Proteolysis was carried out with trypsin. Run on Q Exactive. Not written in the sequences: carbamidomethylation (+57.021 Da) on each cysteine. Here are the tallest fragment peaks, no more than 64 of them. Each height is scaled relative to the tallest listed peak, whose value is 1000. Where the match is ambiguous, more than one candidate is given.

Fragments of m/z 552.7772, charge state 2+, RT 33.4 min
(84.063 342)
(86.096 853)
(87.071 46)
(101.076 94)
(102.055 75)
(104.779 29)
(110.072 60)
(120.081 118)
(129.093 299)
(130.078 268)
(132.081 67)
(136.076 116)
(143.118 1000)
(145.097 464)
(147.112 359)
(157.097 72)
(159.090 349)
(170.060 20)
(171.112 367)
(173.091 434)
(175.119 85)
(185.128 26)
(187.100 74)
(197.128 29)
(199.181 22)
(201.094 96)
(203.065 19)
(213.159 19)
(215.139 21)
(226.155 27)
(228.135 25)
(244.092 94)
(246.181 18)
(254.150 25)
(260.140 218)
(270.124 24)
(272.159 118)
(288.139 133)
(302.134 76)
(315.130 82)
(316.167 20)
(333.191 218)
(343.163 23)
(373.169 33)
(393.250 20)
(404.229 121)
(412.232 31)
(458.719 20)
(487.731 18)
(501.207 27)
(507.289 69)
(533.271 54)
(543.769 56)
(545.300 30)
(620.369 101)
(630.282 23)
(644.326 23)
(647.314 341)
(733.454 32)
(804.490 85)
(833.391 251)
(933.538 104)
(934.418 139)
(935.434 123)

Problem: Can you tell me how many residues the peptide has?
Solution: It has 9 residues.

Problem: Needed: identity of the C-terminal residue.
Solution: Lysine [K].

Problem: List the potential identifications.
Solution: GLTWNEAWK
Confidence: confident, 99%

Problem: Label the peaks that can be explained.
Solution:
147.112,y1
333.191,y2
404.229,y3
533.271,y4
647.314,y5
833.391,y6
171.112,b2
272.159,b3
316.167,y2-NH3
630.282,y5-NH3
458.719,y7-H2O^2
254.150,b3-H2O
143.118,a2
543.769,parent-H2O^2
197.128,internal-LT-H2O
215.139,internal-LT
244.092,internal-NE
315.130,internal-NEA
501.207,internal-WNEA
86.096,immonium L/I
102.055,immonium E
159.090,immonium W

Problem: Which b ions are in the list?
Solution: b2 and b3.